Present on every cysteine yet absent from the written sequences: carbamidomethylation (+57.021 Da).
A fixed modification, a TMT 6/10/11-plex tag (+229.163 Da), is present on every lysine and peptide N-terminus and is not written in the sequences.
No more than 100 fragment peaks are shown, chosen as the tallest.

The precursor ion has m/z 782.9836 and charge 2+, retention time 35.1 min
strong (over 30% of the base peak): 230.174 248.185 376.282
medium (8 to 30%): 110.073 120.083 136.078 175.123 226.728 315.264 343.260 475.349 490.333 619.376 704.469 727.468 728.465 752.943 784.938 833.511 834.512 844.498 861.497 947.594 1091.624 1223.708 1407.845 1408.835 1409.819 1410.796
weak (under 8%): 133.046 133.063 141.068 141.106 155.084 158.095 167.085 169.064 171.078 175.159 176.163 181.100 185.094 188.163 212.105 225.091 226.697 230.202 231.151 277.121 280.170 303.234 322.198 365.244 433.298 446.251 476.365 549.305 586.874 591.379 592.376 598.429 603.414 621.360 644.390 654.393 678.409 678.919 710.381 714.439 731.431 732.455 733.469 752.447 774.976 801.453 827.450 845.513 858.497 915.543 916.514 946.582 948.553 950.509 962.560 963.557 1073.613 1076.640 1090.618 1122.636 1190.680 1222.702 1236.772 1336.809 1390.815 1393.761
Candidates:
1) LFEIETQVK (very high)
Modifications: only the fixed ones
Theoretical neutral mass: 1563.9278 Da
Cleavages seen: 8 of 8
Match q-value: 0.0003
From protein: Protein disulfide isomerase-like 1-3 (PDIL1-3, Q8VX13)
Species: Arabidopsis thaliana
Measured neutral mass: 1563.953 Da
Assignments: {"immonium F": 120.083, "whole tag": 230.174, "a1": 315.264, "b1": 343.260, "y1": 376.282, "y2": 475.349, "b2": 490.333, "a3": 591.379, "y3": 603.414, "b3": 619.376, "y4": 704.469, "b4-H2O": 714.439, "b4": 732.455, "y5": 833.511, "y5 M+1": 834.512, "b5": 861.497, "y6": 946.582, "b6": 962.560, "b7-NH3": 1073.613, "b7": 1090.618, "y8": 1222.702}

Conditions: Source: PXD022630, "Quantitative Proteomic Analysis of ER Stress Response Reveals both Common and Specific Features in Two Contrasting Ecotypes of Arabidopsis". Organism of origin: Arabidopsis thaliana. Recorded for this sample: material: whole seedlings. Enzyme used for proteolysis: trypsin. Spectra from Q Exactive, fragmentation method HCD.